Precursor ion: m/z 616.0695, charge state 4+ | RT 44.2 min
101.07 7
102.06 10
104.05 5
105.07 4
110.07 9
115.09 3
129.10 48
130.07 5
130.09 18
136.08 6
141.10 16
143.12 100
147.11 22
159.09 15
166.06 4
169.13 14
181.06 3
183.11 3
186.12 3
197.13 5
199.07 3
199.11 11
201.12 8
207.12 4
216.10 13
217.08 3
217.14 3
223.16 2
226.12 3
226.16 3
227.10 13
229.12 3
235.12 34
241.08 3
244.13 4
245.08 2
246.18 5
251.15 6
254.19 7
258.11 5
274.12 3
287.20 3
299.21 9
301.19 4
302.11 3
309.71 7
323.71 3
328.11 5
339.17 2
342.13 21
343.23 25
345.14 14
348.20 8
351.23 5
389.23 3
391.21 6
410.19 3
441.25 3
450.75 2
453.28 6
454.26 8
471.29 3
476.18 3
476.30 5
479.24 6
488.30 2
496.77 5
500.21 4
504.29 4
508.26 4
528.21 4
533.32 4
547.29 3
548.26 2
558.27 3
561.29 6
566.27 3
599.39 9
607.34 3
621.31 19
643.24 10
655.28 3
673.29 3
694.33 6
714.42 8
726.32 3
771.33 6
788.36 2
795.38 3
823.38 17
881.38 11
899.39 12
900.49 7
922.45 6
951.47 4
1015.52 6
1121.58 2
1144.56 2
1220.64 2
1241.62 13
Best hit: [Carbamidomethyl]-IKPHLMSQEVPEDWDKQPVK
Assignment confidence: about even, 40%
Also possible: IK[Carbamidomethyl]PHLMSQEVPEDWDKQPVK (less likely, 25%)
Precursor neutral mass: 2460.249 Da
Ion assignments under the best match:
101.07  imm(Q)
102.06  imm(E)
104.05  imm(M)
110.07  imm(H)
129.10  y1-H2O
130.09  y1-NH3
141.10  b2-H2O^2
143.12  a1
147.11  y1
159.09  imm(W)
169.13  VP-CO internal
197.13  VP internal
199.11  PE-CO internal
201.12  EV-CO internal
207.12  PH-CO internal
216.10  SQ internal
217.08  ED-CO internal
223.16  HL-CO internal
226.12  QP internal
226.16  KP internal
227.10  PE internal
229.12  EV internal
235.12  PH internal
244.13  DK internal
245.08  ED internal
246.18  y2
251.15  HL internal
258.11  QE internal
274.12  DW-CO internal
299.21  b2
302.11  DW internal
323.71  b5^2
342.13  PED internal
343.23  y3
345.14  SQE internal
348.20  PHL internal
389.23  b6^2
450.75  y7^2
453.28  y4-H2O
454.26  y4-NH3
471.29  y4
476.18  MSQE internal
476.30  KPHL internal
479.24  PHLM internal
496.77  b8^2
508.26  y8^2
528.21  PEDW internal
533.32  b4
558.27  WDKQ internal
561.29  b9^2
566.27  PHLMS internal
599.39  y5
621.31  y10^2
643.24  PEDWD internal
694.33  PHLMSQ internal
714.42  y6
771.33  PEDWDK internal
900.49  y7
1015.52  y8
1121.58  b9
1144.56  y9
1220.64  b10
1241.62  y10

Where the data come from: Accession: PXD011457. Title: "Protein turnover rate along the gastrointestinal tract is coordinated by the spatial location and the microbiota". organism=Mus musculus. The study measures protein turnover and expression of intestinal epithelial cell proteins in mice by in vivo stable isotope labelling over time. Five intestinal segments are compared, and germ-free mice are compared with conventionally raised mice. The protein sample was treated with trypsin for digestion. Fragmentation | HCD.